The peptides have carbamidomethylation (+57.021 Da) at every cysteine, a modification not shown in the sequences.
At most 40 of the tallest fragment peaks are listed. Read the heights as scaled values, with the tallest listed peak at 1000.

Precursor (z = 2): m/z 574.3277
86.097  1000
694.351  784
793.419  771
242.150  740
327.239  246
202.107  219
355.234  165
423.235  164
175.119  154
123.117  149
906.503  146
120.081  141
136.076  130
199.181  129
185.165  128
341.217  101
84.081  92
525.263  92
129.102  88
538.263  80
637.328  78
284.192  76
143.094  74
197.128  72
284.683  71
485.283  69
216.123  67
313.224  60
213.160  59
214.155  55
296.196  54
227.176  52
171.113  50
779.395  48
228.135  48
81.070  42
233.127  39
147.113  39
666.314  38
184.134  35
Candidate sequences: {"AGLIVGVDFTR": "99%"}
Modifications: none
Formula: C52H86N14O15
Calculated monoisotopic mass: 1146.6397 Da
Explained intensity: 74%
Bonds covered: 7 of 10
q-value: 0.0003
From protein: U-box domain-containing protein (Esi_0002_0265, D7FQB4)
Location: 95-105
Order not fixed by the main ion series: A1-L3, F9-T10
Fragment annotation: 86.097 = immonium L/I, 694.351 = y(6), 793.419 = y(7), 242.150 = b(3), 327.239 = a(4), 355.234 = b(4), 423.235 = y(3), 175.119 = y(1), 906.503 = y(8), 120.081 = immonium F, 199.181 = int. LI-CO, 185.165 = int. IV-CO, 538.263 = y(4), 637.328 = y(5), 213.160 = int. IV, 214.155 = a(3), 227.176 = int. LI, 171.113 = int. GL

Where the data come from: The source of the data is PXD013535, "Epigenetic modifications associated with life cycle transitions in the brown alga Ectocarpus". The sample analysed here came from Ectocarpus siliculosus. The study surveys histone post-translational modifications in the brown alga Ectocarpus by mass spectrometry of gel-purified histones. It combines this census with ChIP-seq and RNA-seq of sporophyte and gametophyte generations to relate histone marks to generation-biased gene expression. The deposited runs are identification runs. Recorded for this sample: strain: Ec32; material: histones from isolated nuclei; extract: acid-extracted histones, SDS-PAGE gel band, protease digest. Proteins were digested with trypsin. Acquisition: HCD on Q Exactive HF-X.